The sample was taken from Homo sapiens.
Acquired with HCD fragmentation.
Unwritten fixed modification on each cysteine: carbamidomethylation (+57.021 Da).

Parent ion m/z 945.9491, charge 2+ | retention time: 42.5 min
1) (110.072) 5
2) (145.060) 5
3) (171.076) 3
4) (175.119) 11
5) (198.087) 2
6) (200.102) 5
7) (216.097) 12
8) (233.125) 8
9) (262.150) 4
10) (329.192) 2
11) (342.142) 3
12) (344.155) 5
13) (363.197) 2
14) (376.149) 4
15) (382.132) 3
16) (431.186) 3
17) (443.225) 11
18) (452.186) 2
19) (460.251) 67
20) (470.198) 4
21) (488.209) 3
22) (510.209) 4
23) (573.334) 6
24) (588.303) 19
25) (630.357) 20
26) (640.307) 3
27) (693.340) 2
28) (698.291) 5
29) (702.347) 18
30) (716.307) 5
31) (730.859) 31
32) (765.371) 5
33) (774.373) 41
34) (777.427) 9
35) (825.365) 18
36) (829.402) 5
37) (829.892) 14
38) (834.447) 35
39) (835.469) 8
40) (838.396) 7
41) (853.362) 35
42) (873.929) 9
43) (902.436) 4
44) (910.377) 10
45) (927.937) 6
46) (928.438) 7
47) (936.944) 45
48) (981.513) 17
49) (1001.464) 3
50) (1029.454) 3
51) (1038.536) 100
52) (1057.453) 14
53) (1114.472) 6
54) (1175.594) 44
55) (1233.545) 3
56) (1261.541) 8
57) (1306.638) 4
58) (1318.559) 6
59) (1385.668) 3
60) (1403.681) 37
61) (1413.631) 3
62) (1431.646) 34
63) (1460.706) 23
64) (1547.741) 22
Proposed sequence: SGAQSGPMHGFGFGLPTSR
Match confidence: confident
Chemical formula: C82H123N25O25S; Monoisotopic mass: 1889.8843 Da; Precursor mass error: -0.3 ppm; Explained intensity: 94%; Species: Homo sapiens; Order not fixed by the main ion series: none
Annotation: 110.07 (Imm-H), 145.06 (b2+), 175.12 (y1+), 198.09 (b3-H2O+), 200.10 (int. AQ), 216.10 (b3+), 262.15 (y2+), 344.16 (b4+), 363.20 (y3+), 431.19 (b5+), 443.23 (y4-NH3+), 460.25 (y4+), 470.20 (b6-H2O+), 488.21 (b6+), 573.33 (y5+), 588.30 (y11++), 630.36 (y6+), 693.34 (y13-H2O++), 698.29 (b8-H2O+), 702.35 (y13++), 716.31 (b8+), 730.86 (y14++), 765.37 (y15-H2O++), 774.37 (y15++), 777.43 (y7+), 825.37 (a9+), 829.40 (y16-H2O++), 829.89 (y16-NH3++), 834.45 (y8+), 838.40 (y16++), 853.36 (b9+), 873.93 (y17++), 902.44 (y18++), 910.38 (b10+), 936.94 (precursor-H2O++), 981.51 (y9+), 1029.45 (a11+), 1038.54 (y10+), 1057.45 (b11+), 1114.47 (b12+), 1175.59 (y11+), 1233.55 (a13+), 1261.54 (b13+), 1306.64 (y12+), 1318.56 (b14+), 1385.67 (y13-H2O+), 1403.68 (y13+), 1413.63 (b15-H2O+), 1431.65 (b15+), 1460.71 (y14+), 1547.74 (y15+)